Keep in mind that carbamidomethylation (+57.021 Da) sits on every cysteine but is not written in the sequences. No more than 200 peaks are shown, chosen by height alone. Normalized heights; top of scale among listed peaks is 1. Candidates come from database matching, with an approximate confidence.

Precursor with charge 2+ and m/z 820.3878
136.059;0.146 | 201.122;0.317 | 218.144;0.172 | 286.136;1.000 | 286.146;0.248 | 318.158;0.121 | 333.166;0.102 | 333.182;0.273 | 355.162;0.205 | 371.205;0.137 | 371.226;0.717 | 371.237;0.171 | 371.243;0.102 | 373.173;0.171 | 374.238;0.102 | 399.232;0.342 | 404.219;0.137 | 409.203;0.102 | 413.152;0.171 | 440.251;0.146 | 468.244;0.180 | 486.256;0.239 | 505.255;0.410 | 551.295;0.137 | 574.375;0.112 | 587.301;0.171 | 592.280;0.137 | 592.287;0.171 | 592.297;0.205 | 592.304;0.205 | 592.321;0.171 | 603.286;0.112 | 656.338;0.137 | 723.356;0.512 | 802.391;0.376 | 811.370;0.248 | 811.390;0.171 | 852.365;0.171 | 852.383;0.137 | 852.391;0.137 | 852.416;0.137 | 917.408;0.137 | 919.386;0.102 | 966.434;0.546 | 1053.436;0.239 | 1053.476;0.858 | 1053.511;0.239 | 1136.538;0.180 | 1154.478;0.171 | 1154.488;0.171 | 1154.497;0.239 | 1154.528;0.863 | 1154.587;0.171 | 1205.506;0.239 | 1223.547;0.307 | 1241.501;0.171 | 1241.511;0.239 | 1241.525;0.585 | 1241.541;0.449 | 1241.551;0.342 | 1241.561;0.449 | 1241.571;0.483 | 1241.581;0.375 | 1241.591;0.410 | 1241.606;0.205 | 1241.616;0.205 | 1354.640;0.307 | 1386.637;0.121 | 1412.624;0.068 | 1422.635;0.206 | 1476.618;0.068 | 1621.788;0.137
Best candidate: IGDISTSNEMSTADAK
Confidence in the match: very high
Chemical formula: C65H110N18O29S
Calculated mass: 1638.7407 Da
Precursor mass error: +12.4 ppm
Explained intensity: 31%
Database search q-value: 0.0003
Source protein: Uncharacterized protein YahO (yahO, P75694)
Residues: 40-55
Protein's organism: Escherichia coli
Annotated peaks: y3 (333.182), y4 (404.219), y5 (505.255), y6 (592.297), y8 (852.383), y9 (966.434), y10 (1053.436), y11 (1154.497), y12 (1241.525), y13 (1354.640), b3 (286.136), b5 (486.256), b6 (587.301), b9 (917.408), y2-17 (201.122), b5-18 (468.244), b7-18 (656.338), b15-17 (1476.618), precursor-18^2 (811.370), int. GDIS (373.173)

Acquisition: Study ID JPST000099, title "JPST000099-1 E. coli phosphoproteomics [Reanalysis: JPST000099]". Taxon: Escherichia coli. Experimental condition: extract: phosphopeptide enrichment. Digestion protease: trypsin. The mass spectrometer was TripleTOF 5600.